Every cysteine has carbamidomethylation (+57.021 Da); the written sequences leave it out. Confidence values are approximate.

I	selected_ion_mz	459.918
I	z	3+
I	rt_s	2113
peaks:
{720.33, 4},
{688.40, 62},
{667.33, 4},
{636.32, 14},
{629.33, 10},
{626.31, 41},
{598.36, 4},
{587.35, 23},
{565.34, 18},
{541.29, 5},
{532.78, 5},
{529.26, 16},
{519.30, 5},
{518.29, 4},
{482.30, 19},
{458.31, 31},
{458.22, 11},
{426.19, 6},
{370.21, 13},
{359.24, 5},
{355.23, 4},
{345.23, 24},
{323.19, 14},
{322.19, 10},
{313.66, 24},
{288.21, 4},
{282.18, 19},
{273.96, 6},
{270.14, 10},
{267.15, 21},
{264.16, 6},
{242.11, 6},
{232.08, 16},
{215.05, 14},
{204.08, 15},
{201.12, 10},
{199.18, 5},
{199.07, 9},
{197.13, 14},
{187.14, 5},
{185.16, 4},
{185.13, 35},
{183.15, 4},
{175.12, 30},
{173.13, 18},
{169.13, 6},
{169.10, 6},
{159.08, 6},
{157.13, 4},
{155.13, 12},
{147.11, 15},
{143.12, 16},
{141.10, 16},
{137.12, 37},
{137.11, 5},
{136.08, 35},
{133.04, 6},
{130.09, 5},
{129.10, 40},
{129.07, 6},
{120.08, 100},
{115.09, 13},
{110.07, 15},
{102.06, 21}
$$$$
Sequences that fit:
1) K[Label:13C(6)15N(2)]CEPIIM[Oxidation]TVPR[Label:13C(6)15N(4)] (prob. 80%)
2) anything else (prob. 20%)
Ions assigned:
mz,ion
102.06,imm(E)
133.04,imm(C(cam))
185.13,y1
282.18,y2
426.19,b3
482.30,y4
532.78,y9-NH3 2+
541.29,y9 2+
565.34,y5-CH4SO
629.33,y5
636.32,b5

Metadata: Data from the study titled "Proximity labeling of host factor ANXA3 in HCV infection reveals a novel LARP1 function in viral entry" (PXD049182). Sample details: organism: Homo sapiens; hepatitis C virus; strain: Huh7.5; material: cell lysate streptavidin pull-down; extract: biotinylated proteins, streptavidin enrichment, in-gel trypsin digest. The proteins were cleaved with trypsin. These are HCD spectra acquired on Q Exactive.